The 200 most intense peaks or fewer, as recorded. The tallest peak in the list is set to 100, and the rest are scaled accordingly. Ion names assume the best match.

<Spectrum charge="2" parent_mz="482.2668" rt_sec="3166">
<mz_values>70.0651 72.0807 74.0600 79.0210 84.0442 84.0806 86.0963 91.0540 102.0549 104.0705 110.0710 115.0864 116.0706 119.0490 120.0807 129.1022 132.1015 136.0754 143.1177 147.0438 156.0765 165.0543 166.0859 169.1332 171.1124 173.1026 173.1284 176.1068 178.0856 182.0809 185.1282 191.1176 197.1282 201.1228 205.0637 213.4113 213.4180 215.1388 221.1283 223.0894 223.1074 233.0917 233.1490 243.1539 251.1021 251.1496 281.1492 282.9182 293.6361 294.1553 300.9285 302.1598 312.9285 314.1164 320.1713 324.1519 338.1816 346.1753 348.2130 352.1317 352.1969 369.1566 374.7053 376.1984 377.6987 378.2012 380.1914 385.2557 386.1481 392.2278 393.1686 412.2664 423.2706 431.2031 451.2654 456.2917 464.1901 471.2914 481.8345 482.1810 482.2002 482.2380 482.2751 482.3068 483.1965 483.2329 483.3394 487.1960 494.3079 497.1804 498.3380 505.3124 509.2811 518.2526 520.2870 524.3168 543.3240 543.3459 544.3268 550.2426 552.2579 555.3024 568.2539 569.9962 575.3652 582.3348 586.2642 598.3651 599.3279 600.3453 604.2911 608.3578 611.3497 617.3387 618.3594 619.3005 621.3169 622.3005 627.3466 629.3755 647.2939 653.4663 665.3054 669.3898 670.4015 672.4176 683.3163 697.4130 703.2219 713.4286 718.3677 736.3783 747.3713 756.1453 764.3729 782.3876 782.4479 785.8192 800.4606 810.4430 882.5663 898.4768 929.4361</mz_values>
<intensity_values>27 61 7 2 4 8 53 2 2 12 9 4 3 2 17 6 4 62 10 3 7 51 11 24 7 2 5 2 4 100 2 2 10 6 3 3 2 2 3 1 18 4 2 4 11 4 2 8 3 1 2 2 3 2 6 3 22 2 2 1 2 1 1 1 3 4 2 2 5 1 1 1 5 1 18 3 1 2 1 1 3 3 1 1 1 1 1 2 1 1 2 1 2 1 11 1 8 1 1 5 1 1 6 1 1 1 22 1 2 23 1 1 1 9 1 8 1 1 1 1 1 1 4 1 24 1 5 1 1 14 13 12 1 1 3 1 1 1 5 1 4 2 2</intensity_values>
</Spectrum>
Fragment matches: 136.08 -> imm Y; 86.10 -> imm L/I; 70.07 -> imm P; 600.35 -> y6; 223.11 -> a2; 713.43 -> y7; 251.10 -> b2; 543.32 -> y5; 800.46 -> y8; 233.09 -> b2-H2O; 116.07 -> y1; 456.29 -> y4; 385.26 -> y3; 346.18 -> b3-H2O; 348.21 -> y7-H2O++; 582.33 -> y6-H2O; 782.45 -> y8-H2O; 544.33 -> y5 13C
Potential peptides:
1) YSLGSALRP	0.99
Mods: none
Formula: C43H70N12O13
Calculated monoisotopic mass: 962.5185 Da
Intensity explained: 26%
Cleavages seen: 7 of 8
From protein: Vimentin (VIM, P08670)
Organism: Homo sapiens
Order not fixed by the main ion series: L7-R8

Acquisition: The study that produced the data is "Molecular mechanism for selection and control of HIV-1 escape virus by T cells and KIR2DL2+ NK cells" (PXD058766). Species listed for the study: Homo sapiens and Human immunodeficiency virus 1. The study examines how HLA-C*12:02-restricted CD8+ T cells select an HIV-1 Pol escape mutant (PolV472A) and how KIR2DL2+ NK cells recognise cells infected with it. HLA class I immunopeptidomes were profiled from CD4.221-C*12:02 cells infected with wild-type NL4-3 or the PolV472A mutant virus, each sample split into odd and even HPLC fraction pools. The peptides were analyzed without enzymatic digestion. Acquisition was done on Q Exactive HF.